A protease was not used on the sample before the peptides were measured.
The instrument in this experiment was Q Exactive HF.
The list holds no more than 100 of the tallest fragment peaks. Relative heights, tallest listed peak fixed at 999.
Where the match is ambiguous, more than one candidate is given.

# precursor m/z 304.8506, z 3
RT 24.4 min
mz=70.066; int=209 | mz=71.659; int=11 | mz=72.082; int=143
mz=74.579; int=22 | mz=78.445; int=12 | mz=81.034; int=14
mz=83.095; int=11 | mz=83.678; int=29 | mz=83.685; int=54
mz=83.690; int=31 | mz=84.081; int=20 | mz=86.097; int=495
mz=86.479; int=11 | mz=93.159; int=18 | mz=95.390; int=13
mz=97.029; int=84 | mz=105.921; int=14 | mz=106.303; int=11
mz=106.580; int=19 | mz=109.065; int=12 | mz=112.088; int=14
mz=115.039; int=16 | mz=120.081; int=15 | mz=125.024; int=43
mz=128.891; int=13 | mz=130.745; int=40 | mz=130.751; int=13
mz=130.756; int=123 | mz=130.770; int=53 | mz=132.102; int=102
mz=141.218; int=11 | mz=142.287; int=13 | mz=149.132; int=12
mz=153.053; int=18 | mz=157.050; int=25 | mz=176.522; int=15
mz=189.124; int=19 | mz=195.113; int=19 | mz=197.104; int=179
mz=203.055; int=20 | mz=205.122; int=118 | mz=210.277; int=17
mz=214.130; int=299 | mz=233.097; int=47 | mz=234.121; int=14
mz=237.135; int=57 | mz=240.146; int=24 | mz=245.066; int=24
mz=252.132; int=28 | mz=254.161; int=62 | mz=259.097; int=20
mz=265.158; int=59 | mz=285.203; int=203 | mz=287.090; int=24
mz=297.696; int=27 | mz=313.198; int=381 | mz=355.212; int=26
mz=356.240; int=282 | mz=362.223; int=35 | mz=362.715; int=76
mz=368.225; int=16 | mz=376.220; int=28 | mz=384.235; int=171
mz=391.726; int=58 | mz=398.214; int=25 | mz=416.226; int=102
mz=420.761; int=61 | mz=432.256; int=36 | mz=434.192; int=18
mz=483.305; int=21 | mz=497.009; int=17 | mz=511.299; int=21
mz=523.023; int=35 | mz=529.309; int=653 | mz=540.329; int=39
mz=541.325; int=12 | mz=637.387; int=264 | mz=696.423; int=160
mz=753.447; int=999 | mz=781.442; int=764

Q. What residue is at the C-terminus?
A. That is leucine or isoleucine (L/I).

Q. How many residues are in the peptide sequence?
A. Peptide length = 9 residues.

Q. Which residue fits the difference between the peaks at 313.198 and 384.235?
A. The gap comes to 71.037. The residue that fits is alanine (A), residue mass 71.037.

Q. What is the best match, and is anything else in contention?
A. GRVAPRSGL
Estimated confidence: confident, 99%

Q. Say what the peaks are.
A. y1 +L at 132.102, y2 +G at 189.124, y4 +RS at 432.256, y5 +P at 529.309, y5^2+ at 265.158, b2 +GR at 214.130, b3 +V at 313.198, b4 +A at 384.235, b6 +PR at 637.387, b7^2+ +S at 362.715, b8 +G at 781.442, y5-18 at 511.299, b2-17 at 197.104, a3 at 285.203, a4 at 356.240, a8 at 753.447, int. PR at 254.161, int. PRSG at 398.214, P immonium at 70.066, V immonium at 72.082, L/I immonium at 86.097, R-17 immonium at 112.088